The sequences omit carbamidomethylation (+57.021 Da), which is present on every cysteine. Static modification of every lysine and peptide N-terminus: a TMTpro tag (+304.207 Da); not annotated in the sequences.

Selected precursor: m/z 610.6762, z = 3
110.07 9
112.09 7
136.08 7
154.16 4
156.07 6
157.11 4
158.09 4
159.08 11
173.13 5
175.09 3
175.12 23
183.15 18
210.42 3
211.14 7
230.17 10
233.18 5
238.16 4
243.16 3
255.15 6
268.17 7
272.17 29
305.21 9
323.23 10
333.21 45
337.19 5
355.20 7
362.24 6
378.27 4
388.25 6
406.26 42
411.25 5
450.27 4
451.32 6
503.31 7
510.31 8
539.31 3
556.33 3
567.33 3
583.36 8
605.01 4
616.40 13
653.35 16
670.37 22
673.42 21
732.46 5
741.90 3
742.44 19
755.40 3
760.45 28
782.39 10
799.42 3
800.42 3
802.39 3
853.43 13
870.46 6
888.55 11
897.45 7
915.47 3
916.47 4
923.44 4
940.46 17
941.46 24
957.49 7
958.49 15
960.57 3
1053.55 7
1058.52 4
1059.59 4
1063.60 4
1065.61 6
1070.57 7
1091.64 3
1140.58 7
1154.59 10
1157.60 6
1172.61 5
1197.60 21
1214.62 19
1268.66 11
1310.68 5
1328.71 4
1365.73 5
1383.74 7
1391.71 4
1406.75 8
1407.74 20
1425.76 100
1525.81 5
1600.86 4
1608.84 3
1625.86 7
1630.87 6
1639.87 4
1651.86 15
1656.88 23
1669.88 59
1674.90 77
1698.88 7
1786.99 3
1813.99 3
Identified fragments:
mz,ion
175.12,y1 +R
272.17,y2 +P
556.33,y4 +QR
670.37,y5 +N
799.42,y6 +E
870.46,y7 +A
957.49,y8 +S
1070.57,y9 +I
1157.60,y10 +S
1214.62,y11 +G
406.26,b1 +T
503.31,b2 +P
616.40,b3 +L
673.42,b4 +G
760.45,b5 +S
960.57,b7 +IS
157.11,y1-H2O
158.09,y1-NH3
255.15,y2-NH3
411.25,y3-NH3
539.31,y4-NH3
653.35,y5-NH3
782.39,y6-NH3
853.43,y7-NH3
940.46,y8-NH3
1053.55,y9-NH3
1140.58,y10-NH3
1197.60,y11-NH3
1310.68,y12-NH3
1406.75,y13-H2O
1407.74,y13-NH3
742.44,b5-H2O
378.27,a1
732.46,a5
605.01,prec-NH3(3+)
268.17,internal PLG
355.20,internal PLGS
112.09,imm. R-NH3
305.21,cleaved tag
800.42,y6 isotope
Potential peptides:
* TPLGSISAENQRPR (confidence 99%)
Modified residues: only the fixed ones | Precursor error: -0.7 ppm | Matched intensity: 41% | Protein's organism: Homo sapiens | Measured neutral mass: 1829.007 Da

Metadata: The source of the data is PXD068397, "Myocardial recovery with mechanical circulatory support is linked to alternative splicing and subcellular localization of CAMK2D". The sample analysed here came from Homo sapiens. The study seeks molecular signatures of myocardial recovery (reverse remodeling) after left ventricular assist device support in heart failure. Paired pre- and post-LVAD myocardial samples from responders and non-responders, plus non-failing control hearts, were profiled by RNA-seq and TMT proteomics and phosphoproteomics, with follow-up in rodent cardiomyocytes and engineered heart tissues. Cleavage enzyme: trypsin. Which instrument? Q Exactive HF-X. Fragment peaks have been charge-reduced to 1+ wherever their charge could be determined.